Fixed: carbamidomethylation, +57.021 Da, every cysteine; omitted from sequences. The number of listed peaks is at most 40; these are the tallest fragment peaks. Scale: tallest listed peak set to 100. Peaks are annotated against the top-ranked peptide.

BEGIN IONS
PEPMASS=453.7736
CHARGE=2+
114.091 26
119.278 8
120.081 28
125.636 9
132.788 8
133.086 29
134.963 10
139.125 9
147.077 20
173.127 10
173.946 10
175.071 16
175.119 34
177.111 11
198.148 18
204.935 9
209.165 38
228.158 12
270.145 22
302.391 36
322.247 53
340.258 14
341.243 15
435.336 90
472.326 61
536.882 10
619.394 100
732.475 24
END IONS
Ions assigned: y5 = 619.394, y4 = 472.326, y1 = 175.119, immonium F = 120.081, y6 = 732.475, b3-H2O = 270.145, a2 = 147.077, b2 = 175.071
Match: SSLFALLR, confident
Mods: none
Precursor mass error: -0.9 ppm
Matched intensity: 42%
Cleavages seen: 4 of 7
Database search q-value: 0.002
Neutral mass: 905.533 Da
Order not fixed by the main ion series: A5-L7

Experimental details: The peptides result from digestion with trypsin. The spectra were recorded on Orbitrap Fusion. The software merged each recognised isotope cluster into one peak at charge 1.